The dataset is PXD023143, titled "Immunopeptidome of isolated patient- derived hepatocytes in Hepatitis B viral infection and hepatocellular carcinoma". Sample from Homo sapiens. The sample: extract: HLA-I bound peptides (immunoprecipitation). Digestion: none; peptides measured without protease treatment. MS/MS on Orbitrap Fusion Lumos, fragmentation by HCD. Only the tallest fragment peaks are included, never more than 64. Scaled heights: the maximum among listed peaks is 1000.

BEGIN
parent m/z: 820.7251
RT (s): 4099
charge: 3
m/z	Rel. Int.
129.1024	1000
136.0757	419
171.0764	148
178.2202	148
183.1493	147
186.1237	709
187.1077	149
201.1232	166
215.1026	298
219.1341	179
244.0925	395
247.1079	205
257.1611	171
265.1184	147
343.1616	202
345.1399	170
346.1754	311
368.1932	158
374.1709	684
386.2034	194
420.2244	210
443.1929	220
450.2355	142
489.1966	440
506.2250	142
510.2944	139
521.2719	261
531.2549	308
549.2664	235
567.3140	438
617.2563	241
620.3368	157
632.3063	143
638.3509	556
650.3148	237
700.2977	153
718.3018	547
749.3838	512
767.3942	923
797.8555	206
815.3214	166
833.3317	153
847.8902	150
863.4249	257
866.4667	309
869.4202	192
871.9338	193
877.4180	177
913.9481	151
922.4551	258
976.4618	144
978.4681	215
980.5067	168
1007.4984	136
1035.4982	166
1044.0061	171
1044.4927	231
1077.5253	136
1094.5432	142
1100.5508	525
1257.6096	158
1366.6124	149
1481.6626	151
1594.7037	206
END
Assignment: [-17.0265]-QYVDQTDLEKYNNVEAGKYTV
Estimated confidence: 99%
Formula: C109H162N26O39
Precursor error: +1.7 ppm
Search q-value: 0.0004
Protein match: Hydroxymethylglutaryl-CoA synthase, mitochondrial (HMGCS2, P54868)
Organism: Homo sapiens
Order taken from the database: Q1-V3, L8-K10, K18-Y19, T20-V21
Labelled peaks: 219.1341 (y2+); 510.2944 (y4+); 567.3140 (y5+); 638.3509 (y6+); 767.3942 (y7+); 866.4667 (y8+); 980.5067 (y9+); 1094.5432 (y10+); 1257.6096 (y11+); 871.9338 (y15++); 922.4551 (y16++); 1044.0061 (y18++); 374.1709 (b3+); 489.1966 (b4+); 617.2563 (b5+); 718.3018 (b6+); 833.3317 (b7+); 1366.6124 (b11+); 1594.7037 (b13+); 797.8555 (b13++); 201.1232 (y2-H2O+); 620.3368 (y6-H2O+); 749.3838 (y7-H2O+); 1077.5253 (y10-NH3+); 863.4249 (y15-NH3++); 913.9481 (y16-NH3++); 700.2977 (b6-H2O+); 815.3214 (b7-H2O+); 247.1079 (a2+); 346.1754 (a3+); 186.1237 (GK internal); 187.1077 (VD-CO internal); 215.1026 (VD internal); 244.0925 (DQ internal); 257.1611 (AGK internal); 265.1184 (YT internal); 343.1616 (VDQ internal); 345.1399 (DQT internal); 386.2034 (EAGK internal); 420.2244 (AGKY internal); 450.2355 (GKYT internal); 506.2250 (YVDQ internal); 136.0757 (imm(Y))